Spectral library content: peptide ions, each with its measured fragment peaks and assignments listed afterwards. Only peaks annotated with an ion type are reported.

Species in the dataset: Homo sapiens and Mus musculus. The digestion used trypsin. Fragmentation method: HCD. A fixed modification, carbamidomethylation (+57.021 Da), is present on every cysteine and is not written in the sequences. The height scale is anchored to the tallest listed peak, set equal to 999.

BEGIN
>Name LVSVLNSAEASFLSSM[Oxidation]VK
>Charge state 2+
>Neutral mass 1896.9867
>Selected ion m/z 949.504
pico m/z 120.081, int. 989 "F immonium" | pico m/z 129.103, int. 484 "y1-H2O" | pico m/z 130.086, int. 236 "y1-NH3" | pico m/z 147.113, int. 447 "y1" |
pico m/z 185.165, int. 861 "a2" | pico m/z 213.160, int. 999 "b2" | pico m/z 282.181, int. 880 "b3-H2O" | pico m/z 300.192, int. 870 "b3" |
pico m/z 381.253, int. 680 "b4-H2O" | pico m/z 399.261, int. 278 "b4" | pico m/z 480.249, int. 286 "y4" | pico m/z 567.284, int. 379 "y5" |
pico m/z 914.463, int. 439 "y8" | pico m/z 1050.547, int. 252 "y10-CH4SO" | pico m/z 1114.548, int. 317 "y10" | pico m/z 1121.592, int. 247 "y11-CH4SO" |
pico m/z 1185.586, int. 296 "y11" | pico m/z 1272.618, int. 326 "y12" | pico m/z 1386.672, int. 276 "y13" | pico m/z 1387.666, int. 319 "y13 isotope" |
pico m/z 1499.745, int. 260 "y14"
END
Confidence: very strong, 99%

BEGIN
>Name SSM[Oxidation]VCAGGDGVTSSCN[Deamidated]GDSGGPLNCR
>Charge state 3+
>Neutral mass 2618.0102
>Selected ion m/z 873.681
pico m/z 133.043, int. 323 "C(cam) immonium" | pico m/z 173.057, int. 108 "internal-GD" | pico m/z 175.119, int. 531 "y1" | pico m/z 189.088, int. 110 "internal-TS" |
pico m/z 248.069, int. 178 "internal-SC" | pico m/z 258.111, int. 94 "b3-CH4SO" | pico m/z 288.082, int. 105 "internal-N[Deamidated]GD" | pico m/z 304.095, int. 168 "b3-H2O" |
pico m/z 322.107, int. 626 "b3" | pico m/z 330.168, int. 143 "y5(2+)" | pico m/z 333.085, int. 109 "internal-CN[Deamidated]G" | pico m/z 335.150, int. 756 "y2" |
pico m/z 393.180, int. 171 "a4" | pico m/z 421.173, int. 437 "b4" | pico m/z 448.112, int. 121 "internal-CN[Deamidated]GD" | pico m/z 449.194, int. 778 "y3" |
pico m/z 562.282, int. 142 "y4" | pico m/z 581.209, int. 154 "b5" | pico m/z 588.249, int. 166 "b6-CH4SO" | pico m/z 654.261, int. 195 "y12(2+)" |
pico m/z 659.334, int. 737 "y5" | pico m/z 697.778, int. 111 "y13(2+)" | pico m/z 716.349, int. 351 "y6" | pico m/z 773.374, int. 862 "y7" |
pico m/z 791.825, int. 93 "y15(2+)" | pico m/z 860.405, int. 999 "y8" | pico m/z 938.339, int. 316 "b10" | pico m/z 975.429, int. 416 "y9" |
pico m/z 1019.402, int. 114 "b11-H2O" | pico m/z 1032.452, int. 436 "y10" | pico m/z 1037.411, int. 202 "b11" | pico m/z 1130.436, int. 167 "y11-NH3" |
pico m/z 1147.484, int. 831 "y11" | pico m/z 1307.509, int. 257 "y12" | pico m/z 1394.530, int. 233 "y13" | pico m/z 1481.552, int. 160 "y14" |
pico m/z 1582.619, int. 120 "y15"
END
Confidence: very strong, 99%